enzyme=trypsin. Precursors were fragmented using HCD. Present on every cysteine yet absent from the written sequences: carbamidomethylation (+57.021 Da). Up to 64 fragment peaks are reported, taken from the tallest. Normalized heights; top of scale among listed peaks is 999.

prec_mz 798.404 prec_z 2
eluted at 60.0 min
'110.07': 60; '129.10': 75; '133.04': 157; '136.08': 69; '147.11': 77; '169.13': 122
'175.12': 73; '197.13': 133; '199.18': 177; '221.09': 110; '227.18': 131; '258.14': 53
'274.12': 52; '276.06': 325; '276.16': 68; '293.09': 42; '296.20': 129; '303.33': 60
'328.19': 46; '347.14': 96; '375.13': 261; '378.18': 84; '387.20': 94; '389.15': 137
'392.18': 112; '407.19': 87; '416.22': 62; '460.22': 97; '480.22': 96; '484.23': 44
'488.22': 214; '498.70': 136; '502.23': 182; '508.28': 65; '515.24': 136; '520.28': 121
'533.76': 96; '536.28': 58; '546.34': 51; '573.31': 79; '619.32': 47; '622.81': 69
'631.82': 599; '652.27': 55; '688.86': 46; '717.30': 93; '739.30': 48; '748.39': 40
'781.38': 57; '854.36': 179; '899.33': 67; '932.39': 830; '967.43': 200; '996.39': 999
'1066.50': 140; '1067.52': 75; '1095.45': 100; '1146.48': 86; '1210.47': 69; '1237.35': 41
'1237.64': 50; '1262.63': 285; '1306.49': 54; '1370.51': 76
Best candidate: YGIPVVLHSDHCAK 99%
Formula: C71H110N20O20S | Monoisotopic mass: 1594.7926 Da | Intensity explained: 31% | Cleavage: one end was not made by the enzyme
Fragment annotation: immonium H = 110.07; y1-H2O = 129.10; immonium C(cam) = 133.04; immonium Y = 136.08; y1 = 147.11; b2 = 221.09; int. PVV = 296.20; y3 = 378.18; y8++ = 484.23; y4 = 515.24; y9++ = 533.76; int. PVVLH = 546.34; y11-H2O++ = 622.81; y11++ = 631.82; y6 = 717.30; y7 = 854.36; y8 = 967.43; y9 = 1066.50; y11 = 1262.63